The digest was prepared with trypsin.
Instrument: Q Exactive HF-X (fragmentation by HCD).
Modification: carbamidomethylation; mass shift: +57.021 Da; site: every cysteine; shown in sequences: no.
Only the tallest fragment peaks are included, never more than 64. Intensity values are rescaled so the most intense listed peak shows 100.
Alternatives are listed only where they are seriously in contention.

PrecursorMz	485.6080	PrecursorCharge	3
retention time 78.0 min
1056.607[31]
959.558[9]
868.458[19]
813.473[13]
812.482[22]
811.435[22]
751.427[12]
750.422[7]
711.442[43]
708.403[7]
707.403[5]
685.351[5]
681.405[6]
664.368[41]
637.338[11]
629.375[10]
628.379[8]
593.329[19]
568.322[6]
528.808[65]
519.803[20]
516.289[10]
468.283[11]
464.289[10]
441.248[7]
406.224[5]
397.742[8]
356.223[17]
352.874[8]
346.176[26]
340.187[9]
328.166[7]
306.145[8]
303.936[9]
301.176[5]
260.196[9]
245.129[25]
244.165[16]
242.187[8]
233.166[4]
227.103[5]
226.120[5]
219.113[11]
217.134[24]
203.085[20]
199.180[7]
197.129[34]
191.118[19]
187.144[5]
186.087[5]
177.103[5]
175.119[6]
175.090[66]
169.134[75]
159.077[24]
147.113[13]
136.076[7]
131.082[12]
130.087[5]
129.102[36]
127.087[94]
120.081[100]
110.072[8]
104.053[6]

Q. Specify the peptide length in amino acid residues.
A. 13 residues long.

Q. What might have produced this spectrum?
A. AMPVPFTPELKPK
How sure: 99%

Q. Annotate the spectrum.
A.
  147.113 y1
  244.165 y2
  711.442 y6
  356.223 y6 2+
  812.482 y7
  959.558 y8
  1056.607 y9
  528.808 y9 2+
  203.085 b2
  129.102 y1-H2O
  130.087 y1-NH3
  397.742 y7-H2O 2+
  519.803 y9-H2O 2+
  175.090 a2
  328.166 internal-PFT-H2O
  340.187 internal-PEL
  346.176 internal-PFT
  441.248 internal-PVPF
  468.283 internal-PELK
  685.351 internal-PFTPEL
  104.053 M immonium
  120.081 F immonium